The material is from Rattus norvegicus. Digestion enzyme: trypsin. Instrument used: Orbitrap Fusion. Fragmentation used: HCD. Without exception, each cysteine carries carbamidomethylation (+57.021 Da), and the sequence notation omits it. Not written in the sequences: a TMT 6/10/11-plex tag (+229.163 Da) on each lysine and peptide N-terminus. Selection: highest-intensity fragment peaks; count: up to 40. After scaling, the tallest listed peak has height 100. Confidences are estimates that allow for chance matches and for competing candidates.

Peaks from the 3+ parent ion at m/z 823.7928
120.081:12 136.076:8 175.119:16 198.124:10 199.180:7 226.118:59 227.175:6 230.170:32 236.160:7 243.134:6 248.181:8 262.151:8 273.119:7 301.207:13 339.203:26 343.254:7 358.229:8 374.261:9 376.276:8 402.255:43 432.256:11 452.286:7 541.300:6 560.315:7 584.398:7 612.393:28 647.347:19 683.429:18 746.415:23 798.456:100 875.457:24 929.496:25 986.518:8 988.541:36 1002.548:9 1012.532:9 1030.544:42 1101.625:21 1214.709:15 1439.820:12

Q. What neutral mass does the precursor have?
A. 2468.357 Da, from (m/z − 1.00728) × 3.

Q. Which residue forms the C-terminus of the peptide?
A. The residue is arginine (R).

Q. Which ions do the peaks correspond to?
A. 175.119 -> y1, 262.151 -> y2, 432.256 -> y4, 560.315 -> y5, 647.347 -> y6, 746.415 -> y7, 875.457 -> y8, 988.541 -> y9, 1101.625 -> y10, 1214.709 -> y11, 1439.820 -> y13, 301.207 -> b1, 402.255 -> b2, 612.393 -> b4, 683.429 -> b5, 798.456 -> b6, 929.496 -> b7, 1030.544 -> b8, 1012.532 -> b8-H2O, 374.261 -> a2, 584.398 -> a4, 1002.548 -> a8, 198.124 -> int(PQ-CO), 199.180 -> int(LL-CO), 226.118 -> int(PQ), 227.175 -> int(LL), 243.134 -> int(LE), 273.119 -> int(SQG), 339.203 -> int(PQL), 452.286 -> int(PQLL), 230.170 -> intact tag

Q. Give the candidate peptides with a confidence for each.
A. {"ATPLADMTPQLLLEVSQGLSR": 0.99}

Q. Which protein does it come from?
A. Talin rod domain-containing protein 1 (Tlnrd1, F7FGC8), residues 169 to 189.

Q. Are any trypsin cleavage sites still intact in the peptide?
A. Zero.

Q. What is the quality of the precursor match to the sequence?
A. Using the theoretical m/z of 823.7910, one obtains an error of +2.2 ppm.

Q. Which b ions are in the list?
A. b1, b2, b4, b5, b6, b7 and b8.